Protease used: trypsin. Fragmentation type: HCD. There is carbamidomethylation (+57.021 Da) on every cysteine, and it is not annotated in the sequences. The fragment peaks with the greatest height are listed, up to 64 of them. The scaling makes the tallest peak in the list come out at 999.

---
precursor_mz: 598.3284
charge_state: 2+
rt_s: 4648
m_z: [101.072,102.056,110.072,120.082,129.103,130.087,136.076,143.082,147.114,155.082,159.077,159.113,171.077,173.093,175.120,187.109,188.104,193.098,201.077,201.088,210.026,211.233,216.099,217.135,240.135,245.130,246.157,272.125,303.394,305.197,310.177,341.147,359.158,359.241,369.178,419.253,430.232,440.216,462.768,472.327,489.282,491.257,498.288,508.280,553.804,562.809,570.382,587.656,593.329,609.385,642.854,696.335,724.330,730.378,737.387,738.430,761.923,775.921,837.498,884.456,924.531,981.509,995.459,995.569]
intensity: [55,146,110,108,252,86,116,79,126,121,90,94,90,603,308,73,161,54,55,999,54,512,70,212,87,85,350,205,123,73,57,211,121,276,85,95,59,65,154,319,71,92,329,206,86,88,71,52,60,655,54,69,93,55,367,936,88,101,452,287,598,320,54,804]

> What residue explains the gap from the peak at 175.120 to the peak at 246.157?
They sit 71.037 apart, and that matches alanine (A) (residue mass 71.037).

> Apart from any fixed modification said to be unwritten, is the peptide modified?
No.

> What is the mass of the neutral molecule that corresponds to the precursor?
Taking the proton mass 1.00728 off the m/z and then multiplying by 2 gives 1194.642 Da.

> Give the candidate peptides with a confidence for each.
AEASVEHILAR
Certainty: confident
Lower-ranked matches: none

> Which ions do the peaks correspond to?
201.088 (b2); 738.430 (y6); 995.569 (y9); 609.385 (y5); 173.093 (a2); 924.531 (y8); 837.498 (y7); 246.157 (y2); 498.288 (y9^2); 472.327 (y4); 175.120 (y1); 359.241 (y3); 341.147 (b4-H2O); 272.125 (b3); 462.768 (y8^2); 102.056 (imm. E); 359.158 (b4); 110.072 (imm. H); 419.253 (y7^2); 159.113 (SV-CO internal); 724.330 (b7); 159.077 (AS internal); 562.809 (y10^2); 553.804 (y10-H2O^2); 305.197 (y5^2); 187.109 (SV internal); 489.282 (y9-H2O^2); 696.335 (a7); 440.216 (b5-H2O)
Likely also present: NTPFGATPTYK (2+, m/z 598.81): 147.114 (y1); 216.099 (b2); 310.177 (y2); 508.280 (y4); 737.387 (y7); 884.456 (y8); 981.509 (y9)